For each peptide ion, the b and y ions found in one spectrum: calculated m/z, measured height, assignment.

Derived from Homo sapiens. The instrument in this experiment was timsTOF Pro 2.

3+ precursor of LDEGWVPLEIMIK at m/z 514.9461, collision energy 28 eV
358.161 424 b3
391.237 999 y3
422.254 811 y7++
504.321 472 y4
601.262 363 b5
633.364 636 y5
700.330 188 b6
746.448 497 y6
843.501 472 y7

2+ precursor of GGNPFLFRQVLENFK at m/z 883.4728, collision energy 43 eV
294.181 583 y2
326.146 592 b4
408.224 870 y3
537.267 833 y4
650.351 453 y5
733.367 999 b7
877.478 675 y7
889.468 749 b8
1116.595 287 b10
1229.679 555 b11
1358.722 92 b12
1472.765 564 b13
1619.833 213 b14

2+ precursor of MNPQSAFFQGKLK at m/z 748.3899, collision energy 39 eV
246.091 898 b2
343.143 280 b3
445.313 999 y4
471.202 773 b4
558.234 672 b5
573.372 529 y5
720.440 137 y6
776.340 71 b7
867.509 600 y7
938.546 862 y8
1025.578 844 y9
1153.636 404 y10
1250.689 404 y11

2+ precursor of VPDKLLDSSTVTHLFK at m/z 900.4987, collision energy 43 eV
294.181 890 y2
440.250 956 b4
544.324 543 y4
553.334 923 b5
666.419 630 b6
744.440 608 y6
781.445 706 b7
932.520 999 y8
1019.552 815 y9
1134.579 847 y10
1155.626 695 b11

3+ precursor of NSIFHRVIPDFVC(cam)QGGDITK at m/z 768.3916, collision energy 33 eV
248.160 548 y2
315.166 451 b3
378.201 981 b6++
427.735 777 b7++
484.277 855 b8++
489.240 662 y9++
562.774 554 y10++
590.314 409 y6
590.317 150 b10++
599.294 373 b5
663.851 559 b11++
668.814 999 y12++
713.385 596 b12++
718.373 933 y7
793.401 752 b13++
852.941 698 y15++
854.463 445 b7
857.430 421 b14++
878.404 638 y8
921.470 632 y16++
967.547 162 b8
977.472 445 y9
995.004 578 y17++
1028.507 572 b18++
1051.546 764 y18++
1095.062 584 y19++
1124.541 397 y10
1336.620 247 y12

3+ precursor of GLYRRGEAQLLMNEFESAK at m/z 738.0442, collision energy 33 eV
452.243 992 b8++
490.277 999 b4
581.293 592 y5
816.420 835 b14++
832.442 771 b7
954.475 671 b16++
997.991 842 b17++
1031.538 507 b9
1033.510 642 b18++

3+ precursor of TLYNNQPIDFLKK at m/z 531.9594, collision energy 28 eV
215.139 490 b2
275.208 255 y2
325.697 463 y5++
378.202 463 b3
388.292 416 y3
430.766 319 y7++
492.245 305 b4
494.795 137 y8++
535.360 261 y4
551.816 744 y9++
606.288 37 b5
608.838 537 y10++
650.387 345 y5
690.370 999 y11++
734.347 563 b6
746.912 107 y12++
763.471 570 y6
860.524 637 y7
988.583 322 y8
1102.625 218 y9
1216.668 231 y10

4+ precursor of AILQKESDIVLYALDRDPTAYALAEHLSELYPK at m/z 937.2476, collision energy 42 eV
244.166 926 y2
407.229 715 y3
426.271 528 b4
493.769 999 y8++
499.779 837 b9++
520.313 609 y4
549.314 966 b10++
554.366 503 b5
558.290 991 y9++
649.356 609 y5
683.409 244 b6
685.869 772 y12++
736.388 512 y6
853.443 918 y15++
972.525 682 b17++
986.531 374 y8
1021.052 763 b18++
1097.620 195 b10
1107.094 739 b20++
1115.573 487 y9
1186.610 528 y10
1316.205 715 b24++
1380.726 593 b25++

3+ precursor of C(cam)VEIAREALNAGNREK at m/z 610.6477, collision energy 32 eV
337.683 999 y6++
365.189 497 b6++
389.149 530 b3
429.711 331 b7++
502.233 392 b4
551.286 712 y10++
578.793 464 b10++
603.321 745 y5
629.337 513 y11++
664.855 480 y12++
674.358 304 y6
699.843 177 b13++
721.397 579 y13++
729.371 657 b6
785.918 939 y14++
788.401 260 y7
835.453 541 y15++
901.485 359 y8
929.451 326 b8
1042.535 420 b9